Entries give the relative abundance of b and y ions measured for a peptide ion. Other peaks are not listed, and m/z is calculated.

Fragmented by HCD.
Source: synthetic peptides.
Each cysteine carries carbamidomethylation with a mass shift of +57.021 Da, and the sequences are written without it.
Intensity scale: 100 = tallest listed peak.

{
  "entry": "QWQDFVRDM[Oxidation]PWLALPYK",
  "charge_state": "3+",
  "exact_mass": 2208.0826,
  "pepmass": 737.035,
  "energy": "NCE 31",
  "mz": [147.113, 310.176, 315.145, 407.229, 494.287, 520.313, 591.350, 703.368, 752.903, 826.437, 883.950, 890.513, 947.980, 987.566, 1041.019],
  "intensity": [23.2, 11.6, 13.0, 100.0, 8.7, 14.5, 17.4, 18.8, 18.8, 24.6, 42.0, 5.8, 33.3, 17.4, 4.3],
  "assignment": ["y1", "y2", "b2", "y3", "y8(2+)", "y4", "y5", "y11(2+)", "y12(2+)", "y13(2+)", "y14(2+)", "y7", "y15(2+)", "y8", "y16(2+)"]
}

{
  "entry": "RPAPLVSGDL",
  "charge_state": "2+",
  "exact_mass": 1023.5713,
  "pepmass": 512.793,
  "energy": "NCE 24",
  "mz": [132.102, 247.129, 254.161, 304.150, 317.705, 325.198, 361.221, 389.732, 391.182, 447.246, 490.251, 535.335, 634.404, 700.388, 721.436, 771.425, 778.457, 893.484],
  "intensity": [31.0, 26.0, 8.0, 11.0, 7.0, 10.0, 9.0, 1.0, 37.0, 37.0, 6.0, 25.0, 100.0, 6.0, 30.0, 5.0, 27.0, 70.0],
  "assignment": ["y1", "y2", "b2", "y3", "b6(2+)", "b3", "b7(2+)", "b8(2+)", "y4", "b9(2+)", "y5", "b5", "b6", "y7", "b7", "y8", "b8", "b9"]
}

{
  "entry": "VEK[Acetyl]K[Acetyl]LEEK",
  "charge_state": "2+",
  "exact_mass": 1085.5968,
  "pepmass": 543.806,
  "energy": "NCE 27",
  "mz": [147.113, 229.118, 276.155, 399.224, 405.198, 429.750, 494.271, 518.282, 569.329, 682.413, 688.388, 811.456, 858.493, 940.499, 987.536],
  "intensity": [13.0, 40.0, 17.0, 19.0, 17.0, 46.0, 23.0, 24.0, 8.0, 7.0, 47.0, 6.0, 100.0, 4.0, 38.0],
  "assignment": ["y1", "b2", "y2", "b3", "y3", "y6(2+)", "y7(2+)", "y4", "b4", "b5", "y5", "b6", "y6", "b7", "y7"]
}